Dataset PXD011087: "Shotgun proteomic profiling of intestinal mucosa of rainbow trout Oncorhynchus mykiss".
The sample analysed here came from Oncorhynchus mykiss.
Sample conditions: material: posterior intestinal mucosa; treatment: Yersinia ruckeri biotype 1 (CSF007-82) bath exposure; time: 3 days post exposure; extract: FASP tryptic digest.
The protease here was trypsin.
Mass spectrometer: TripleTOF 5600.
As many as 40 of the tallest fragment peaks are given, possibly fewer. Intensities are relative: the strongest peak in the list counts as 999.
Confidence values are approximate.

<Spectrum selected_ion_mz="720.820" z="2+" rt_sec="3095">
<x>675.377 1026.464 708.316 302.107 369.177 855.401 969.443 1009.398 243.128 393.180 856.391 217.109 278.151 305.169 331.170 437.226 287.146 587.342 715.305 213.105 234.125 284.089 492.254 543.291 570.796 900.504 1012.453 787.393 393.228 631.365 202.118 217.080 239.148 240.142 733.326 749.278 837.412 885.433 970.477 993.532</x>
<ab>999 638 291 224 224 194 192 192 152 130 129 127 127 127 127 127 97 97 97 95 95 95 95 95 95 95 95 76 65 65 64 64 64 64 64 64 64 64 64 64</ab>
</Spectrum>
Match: EGDLGNFSEVDMK - confident
Modifications: none
Intensity explained: 33%
Backbone bonds with an ion: 7 of 12
Precursor neutral mass: 1439.625 Da
Peak assignments:
* 278.15 = y2+
* 284.09 = b3-H2O+
* 393.18 = y3+
* 492.25 = y4+
* 708.32 = y6+
* 715.31 = b7-H2O+
* 733.33 = b7+
* 855.40 = y7+
* 969.44 = y8+
* 1026.46 = y9+